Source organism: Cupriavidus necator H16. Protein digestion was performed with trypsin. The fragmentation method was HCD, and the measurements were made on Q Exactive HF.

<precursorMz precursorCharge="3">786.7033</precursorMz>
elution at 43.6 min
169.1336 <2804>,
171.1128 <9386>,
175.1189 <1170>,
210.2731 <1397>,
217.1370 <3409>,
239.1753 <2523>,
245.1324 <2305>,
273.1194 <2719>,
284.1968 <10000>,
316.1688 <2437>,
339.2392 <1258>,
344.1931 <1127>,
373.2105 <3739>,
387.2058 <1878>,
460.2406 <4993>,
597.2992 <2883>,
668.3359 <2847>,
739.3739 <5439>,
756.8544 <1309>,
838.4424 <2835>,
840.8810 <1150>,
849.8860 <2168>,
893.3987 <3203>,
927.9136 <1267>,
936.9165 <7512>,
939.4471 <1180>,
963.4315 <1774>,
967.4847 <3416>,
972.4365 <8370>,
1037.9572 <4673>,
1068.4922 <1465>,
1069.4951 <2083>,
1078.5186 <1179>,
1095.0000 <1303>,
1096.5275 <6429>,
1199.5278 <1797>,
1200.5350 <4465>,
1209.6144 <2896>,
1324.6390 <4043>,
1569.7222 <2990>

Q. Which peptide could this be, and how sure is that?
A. VALMASSEGGMDIEEVAAHSPEK 99%

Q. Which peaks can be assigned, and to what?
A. 171.1128 -> b2+, 217.1370 -> internal LM-CO, 245.1324 -> internal LM, 284.1968 -> b3+, 316.1688 -> internal ALM, 373.2105 -> y3+, 387.2058 -> internal ALMA, 460.2406 -> y4+, 597.2992 -> y5+, 668.3359 -> y6+, 739.3739 -> y7+, 756.8544 -> y14++, 838.4424 -> y8+, 840.8810 -> y16-H2O++, 849.8860 -> y16++, 893.3987 -> y17++, 927.9136 -> y18-H2O++, 936.9165 -> y18++, 963.4315 -> y19-H2O++, 967.4847 -> y9+, 972.4365 -> y19++, 1037.9572 -> y20++, 1078.5186 -> y10-H2O+, 1096.5275 -> y10+, 1209.6144 -> y11+, 1324.6390 -> y12+, 1569.7222 -> y15+

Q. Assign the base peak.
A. The peak at m/z 284.1968 is b3+: the first 3 residues (VAL), charge 1+.

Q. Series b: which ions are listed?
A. b2 and b3.

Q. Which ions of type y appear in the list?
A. y3, y4, y5, y6, y7, y8, y9, y10, y11, y12, y14, y15, y16, y17, y18, y19 and y20.

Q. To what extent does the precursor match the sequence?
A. Against the calculated m/z of 786.7032, the error is +0.1 ppm.